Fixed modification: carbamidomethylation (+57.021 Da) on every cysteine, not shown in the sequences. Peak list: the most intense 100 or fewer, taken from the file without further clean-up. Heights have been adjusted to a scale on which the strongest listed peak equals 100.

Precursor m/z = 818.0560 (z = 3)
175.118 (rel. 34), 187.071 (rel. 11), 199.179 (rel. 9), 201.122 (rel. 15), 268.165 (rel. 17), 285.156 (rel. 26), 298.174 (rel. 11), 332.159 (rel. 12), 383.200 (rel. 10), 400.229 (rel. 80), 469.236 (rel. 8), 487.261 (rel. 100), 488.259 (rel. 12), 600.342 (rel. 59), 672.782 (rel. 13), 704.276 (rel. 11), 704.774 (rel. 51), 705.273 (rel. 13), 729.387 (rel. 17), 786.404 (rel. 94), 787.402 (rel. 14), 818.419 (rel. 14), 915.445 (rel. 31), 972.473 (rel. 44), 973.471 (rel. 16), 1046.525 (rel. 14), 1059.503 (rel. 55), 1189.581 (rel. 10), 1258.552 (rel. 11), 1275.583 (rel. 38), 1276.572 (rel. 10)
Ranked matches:
  ATLSSTSGLDLMSESGEGEISPQR, probability 90%
Modifications: none
Mass error: +1.1 ppm
Intensity explained: 78%
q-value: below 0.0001
Neutral mass: 2451.146 Da
Residues the ladder does not order: A1-L11, S13-E14, P22-Q23
Labelled peaks:
- 487.26: y4
- 786.40: y7
- 400.23: y3
- 600.34: y5
- 1059.50: y10
- 972.47: y9
- 1275.58: y12
- 175.12: y1
- 915.45: y8
- 729.39: y6
- 268.17: b3-H2O
- 973.47: y9 isotope
- 201.12: int. LS
- 787.40: y7 isotope
- 1046.53: b11
- 187.07: int. GE
- 1258.55: y12-NH3
- 298.17: int. ISP
- 383.20: y3-NH3

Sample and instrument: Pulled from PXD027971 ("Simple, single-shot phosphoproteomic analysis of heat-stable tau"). Species listed for the study: Macaca mulatta and Rattus norvegicus. Sample conditions: material: dorsolateral prefrontal cortex; time: 19.5 years of age; age group: aged, low tau phosphorylation; extract: heat-stable fraction, total lysate (unenriched). Digestion: trypsin. Instrument of acquisition: Q Exactive.